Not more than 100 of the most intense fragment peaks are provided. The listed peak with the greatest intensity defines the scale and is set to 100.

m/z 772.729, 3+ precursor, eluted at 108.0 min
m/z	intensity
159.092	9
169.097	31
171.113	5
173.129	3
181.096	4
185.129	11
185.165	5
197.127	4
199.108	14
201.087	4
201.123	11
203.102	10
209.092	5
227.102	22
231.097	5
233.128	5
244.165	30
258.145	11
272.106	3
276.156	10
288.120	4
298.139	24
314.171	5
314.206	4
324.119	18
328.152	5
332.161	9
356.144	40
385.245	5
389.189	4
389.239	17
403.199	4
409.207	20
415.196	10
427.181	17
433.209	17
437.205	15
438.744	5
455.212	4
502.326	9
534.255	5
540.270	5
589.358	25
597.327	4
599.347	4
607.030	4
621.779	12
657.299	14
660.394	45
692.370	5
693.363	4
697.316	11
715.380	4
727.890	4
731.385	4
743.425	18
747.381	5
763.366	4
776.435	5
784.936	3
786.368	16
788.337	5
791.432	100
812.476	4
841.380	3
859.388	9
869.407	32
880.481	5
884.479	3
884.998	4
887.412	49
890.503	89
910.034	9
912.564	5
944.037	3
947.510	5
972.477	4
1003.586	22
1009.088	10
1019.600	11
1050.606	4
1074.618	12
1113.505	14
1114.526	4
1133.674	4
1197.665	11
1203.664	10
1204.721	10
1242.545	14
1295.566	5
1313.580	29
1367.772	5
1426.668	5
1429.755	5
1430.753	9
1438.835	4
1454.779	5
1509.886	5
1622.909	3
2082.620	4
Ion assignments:
- 276.16: y2
- 389.24: y3
- 502.33: y4
- 589.36: y5
- 660.39: y6
- 791.43: y7
- 890.50: y8
- 1003.59: y9
- 1074.62: y10
- 1203.66: y11
- 1429.76: y13
- 715.38: y13^2+
- 227.10: b2
- 455.21: b4
- 786.37: b7
- 887.41: b8
- 1113.51: b10
- 1242.55: b11
- 1313.58: b12
- 1426.67: b13
- 258.15: y2-H2O
- 209.09: b2-H2O
- 324.12: b3-H2O
- 437.21: b4-H2O
- 534.26: b5-H2O
- 697.32: b6-H2O
- 869.41: b8-H2O
- 1295.57: b12-H2O
- 199.11: a2
- 173.13: int SI-CO
- 185.13: int AL
- 201.09: int EA
- 201.12: int SI
- 314.17: int EAL
- 314.21: int SII
- 328.15: int TPE
- 332.16: int PYA
- 356.14: int PEE
- 385.25: int ASII
- 403.20: int MASI
- 427.18: int PEEA
- 433.21: int PYAT
Proposed peptide: EPDLPYATPEEALVMASIIEK, 99%
Modifications: none
Matched intensity: 64%
Backbone bonds with an ion: 14 of 20
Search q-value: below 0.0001
Source protein: Endolytic murein transglycosylase (mltG, A1B643)
Protein positions: 239-259
Species: Paracoccus denitrificans
Residues whose order the peaks leave open: E1-P2, D3-L4, P5-A7, P9-E10, E20-K21

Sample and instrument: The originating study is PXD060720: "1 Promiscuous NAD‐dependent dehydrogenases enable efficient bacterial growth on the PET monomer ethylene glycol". The sample material stems from Paracoccus denitrificans SD1. The protease here was trypsin. Fragmentation was carried out by HCD, with Orbitrap Exploris 480 as the instrument.